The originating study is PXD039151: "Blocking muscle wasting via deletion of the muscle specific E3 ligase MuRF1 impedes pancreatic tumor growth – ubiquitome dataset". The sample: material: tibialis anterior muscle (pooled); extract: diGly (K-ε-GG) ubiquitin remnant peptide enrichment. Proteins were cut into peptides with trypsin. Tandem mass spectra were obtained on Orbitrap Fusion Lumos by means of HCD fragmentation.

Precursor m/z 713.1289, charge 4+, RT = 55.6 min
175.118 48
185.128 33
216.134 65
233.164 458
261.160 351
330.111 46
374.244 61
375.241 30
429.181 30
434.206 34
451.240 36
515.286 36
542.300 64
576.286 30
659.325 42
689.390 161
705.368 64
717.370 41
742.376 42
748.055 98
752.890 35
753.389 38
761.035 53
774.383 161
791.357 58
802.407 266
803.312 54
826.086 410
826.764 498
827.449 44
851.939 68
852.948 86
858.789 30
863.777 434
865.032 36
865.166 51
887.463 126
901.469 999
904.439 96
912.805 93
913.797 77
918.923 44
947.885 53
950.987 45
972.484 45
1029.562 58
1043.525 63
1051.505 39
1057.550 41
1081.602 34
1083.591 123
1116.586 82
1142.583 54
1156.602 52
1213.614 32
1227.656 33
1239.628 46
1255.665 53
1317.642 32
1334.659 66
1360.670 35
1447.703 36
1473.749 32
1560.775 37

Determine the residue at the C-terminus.
Arginine, symbol R.

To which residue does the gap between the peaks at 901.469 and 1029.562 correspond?
The gap comes to 128.093. The residue that fits is lysine (K), residue mass 128.095.

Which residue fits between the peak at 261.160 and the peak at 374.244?
The distance between the peaks is 113.084, which fits the residue mass of leucine or isoleucine (L/I), 113.084.

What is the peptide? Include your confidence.
LFIAYQGRPTPTAVW[Dioxidation]SKPDSNLSIR [90%]

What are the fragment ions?
175.118 is y1, 689.390 is y6, 901.469 is y8, 451.240 is y8(2+), 1029.562 is y9, 515.286 is y9(2+), 1116.586 is y10, 1334.659 is y11, 717.370 is y12(2+), 752.890 is y13(2+), 851.939 is y15(2+), 950.987 is y17(2+), 1057.550 is y19(2+), 705.368 is y19(3+), 748.055 is y20(3+), 802.407 is y21(3+), 826.086 is y22(3+), 863.777 is y23(3+), 912.805 is y24(3+), 261.160 is b2, 374.244 is b3, 1317.642 is y11-17, 659.325 is y11-17(2+), 1227.656 is b11-17, 233.164 is a2, 185.128 is int. IA, 216.134 is int. SK, 753.389 is y13(2+) M+1

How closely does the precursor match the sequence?
Calc. m/z 713.1291, error -0.2 ppm.

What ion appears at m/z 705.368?
m/z 705.368 corresponds to y19(3+), i.e. the last 19 residues (GRPTPTAVWSKPDSNLSIR), charge 3+.